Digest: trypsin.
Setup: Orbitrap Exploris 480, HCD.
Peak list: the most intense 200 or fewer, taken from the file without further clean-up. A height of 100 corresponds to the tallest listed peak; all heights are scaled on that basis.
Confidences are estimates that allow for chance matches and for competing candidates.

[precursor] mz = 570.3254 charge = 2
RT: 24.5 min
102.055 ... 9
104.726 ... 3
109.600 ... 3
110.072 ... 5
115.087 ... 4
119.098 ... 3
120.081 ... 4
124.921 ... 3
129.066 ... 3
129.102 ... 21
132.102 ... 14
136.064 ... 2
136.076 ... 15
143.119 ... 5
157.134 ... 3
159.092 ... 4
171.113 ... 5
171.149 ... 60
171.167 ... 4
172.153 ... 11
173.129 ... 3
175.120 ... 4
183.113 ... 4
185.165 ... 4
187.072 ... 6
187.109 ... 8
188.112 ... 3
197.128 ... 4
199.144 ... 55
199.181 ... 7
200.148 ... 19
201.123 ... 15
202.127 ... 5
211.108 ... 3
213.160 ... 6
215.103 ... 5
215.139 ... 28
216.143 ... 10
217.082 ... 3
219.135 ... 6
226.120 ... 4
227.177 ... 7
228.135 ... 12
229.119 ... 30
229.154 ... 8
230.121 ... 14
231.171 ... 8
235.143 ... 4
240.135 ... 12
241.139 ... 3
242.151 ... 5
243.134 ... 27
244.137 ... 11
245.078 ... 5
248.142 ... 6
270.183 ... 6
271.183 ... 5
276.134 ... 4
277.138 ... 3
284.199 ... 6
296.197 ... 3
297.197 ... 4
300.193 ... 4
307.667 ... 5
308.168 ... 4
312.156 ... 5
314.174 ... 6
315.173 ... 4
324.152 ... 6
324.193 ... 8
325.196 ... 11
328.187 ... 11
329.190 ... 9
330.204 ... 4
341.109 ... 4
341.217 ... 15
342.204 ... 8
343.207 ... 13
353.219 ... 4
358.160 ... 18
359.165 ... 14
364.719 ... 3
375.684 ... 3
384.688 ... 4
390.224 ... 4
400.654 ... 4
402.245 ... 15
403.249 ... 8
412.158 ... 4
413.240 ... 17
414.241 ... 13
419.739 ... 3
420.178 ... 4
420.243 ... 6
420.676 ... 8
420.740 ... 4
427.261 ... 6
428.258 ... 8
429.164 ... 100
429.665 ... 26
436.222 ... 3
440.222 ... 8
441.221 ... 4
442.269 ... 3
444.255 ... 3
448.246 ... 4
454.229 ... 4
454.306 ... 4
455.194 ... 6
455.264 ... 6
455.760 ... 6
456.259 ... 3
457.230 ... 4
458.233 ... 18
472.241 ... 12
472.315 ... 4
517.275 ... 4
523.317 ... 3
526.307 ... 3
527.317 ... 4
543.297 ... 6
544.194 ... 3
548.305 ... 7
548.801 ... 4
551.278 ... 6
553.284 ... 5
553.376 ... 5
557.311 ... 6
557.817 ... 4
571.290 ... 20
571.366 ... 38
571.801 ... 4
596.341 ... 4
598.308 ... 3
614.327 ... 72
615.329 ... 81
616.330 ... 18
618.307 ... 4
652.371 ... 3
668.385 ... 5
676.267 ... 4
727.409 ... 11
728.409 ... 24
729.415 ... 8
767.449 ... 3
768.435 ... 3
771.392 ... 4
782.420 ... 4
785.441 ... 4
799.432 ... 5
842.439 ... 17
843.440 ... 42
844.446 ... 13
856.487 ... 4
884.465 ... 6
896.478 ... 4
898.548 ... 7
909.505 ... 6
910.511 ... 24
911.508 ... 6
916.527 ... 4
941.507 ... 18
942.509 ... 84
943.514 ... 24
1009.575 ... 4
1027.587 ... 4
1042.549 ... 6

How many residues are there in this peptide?
It has 11 residues.

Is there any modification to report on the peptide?
No.

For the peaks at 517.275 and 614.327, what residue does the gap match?
The interval measures 97.052 and matches proline (P), residue mass 97.053.

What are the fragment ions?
{"175.120": "y(1) +R", "402.245": "y(4) +VAG", "517.275": "y(5) +D", "614.327": "y(6) +P", "307.667": "y(6)²⁺", "727.409": "y(7) +I", "842.439": "y(8) +D", "941.507": "y(9) +V", "199.144": "b(2) +VV", "413.240": "b(4) +VD", "171.149": "a(2)", "228.135": "internal VAG", "312.156": "internal PDV", "314.174": "internal VVD", "328.187": "internal VDI", "172.153": "a(2) isotope", "200.148": "b(2) isotope", "403.249": "y(4) isotope"}

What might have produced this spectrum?
- VVVDIPDVAGR: secure, 99%

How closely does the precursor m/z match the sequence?
The m/z calculates to 570.3246, so the error is +1.4 ppm.